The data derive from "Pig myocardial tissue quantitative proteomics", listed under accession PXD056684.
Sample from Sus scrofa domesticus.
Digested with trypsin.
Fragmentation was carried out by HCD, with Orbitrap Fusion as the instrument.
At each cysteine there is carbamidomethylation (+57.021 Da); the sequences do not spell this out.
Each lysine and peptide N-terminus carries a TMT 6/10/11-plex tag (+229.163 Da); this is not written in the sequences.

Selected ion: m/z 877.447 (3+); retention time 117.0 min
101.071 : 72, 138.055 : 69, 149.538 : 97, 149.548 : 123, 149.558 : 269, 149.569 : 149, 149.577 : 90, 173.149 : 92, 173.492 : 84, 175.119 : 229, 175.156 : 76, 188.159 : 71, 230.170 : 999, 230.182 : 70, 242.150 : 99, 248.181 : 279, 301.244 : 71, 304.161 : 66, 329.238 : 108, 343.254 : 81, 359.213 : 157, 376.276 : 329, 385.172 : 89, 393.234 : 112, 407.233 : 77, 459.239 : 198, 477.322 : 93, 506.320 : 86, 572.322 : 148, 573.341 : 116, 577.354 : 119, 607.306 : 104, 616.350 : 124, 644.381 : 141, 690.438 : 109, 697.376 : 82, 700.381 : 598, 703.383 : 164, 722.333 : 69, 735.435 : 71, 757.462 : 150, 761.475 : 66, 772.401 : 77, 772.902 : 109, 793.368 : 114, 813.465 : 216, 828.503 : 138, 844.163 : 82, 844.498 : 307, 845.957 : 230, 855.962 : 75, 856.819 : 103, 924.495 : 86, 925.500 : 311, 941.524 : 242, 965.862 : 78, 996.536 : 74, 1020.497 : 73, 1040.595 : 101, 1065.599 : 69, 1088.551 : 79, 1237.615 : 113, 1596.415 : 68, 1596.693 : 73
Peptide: GSLESPATDVFGYTEEGEKR
Certainty: low
Annotation: 230.170 (tag ion), 175.119 (y1), 703.383 (b5), 644.381 (y3-17), 616.350 (b4), 772.902 (y11^2+i), 772.401 (y11^2)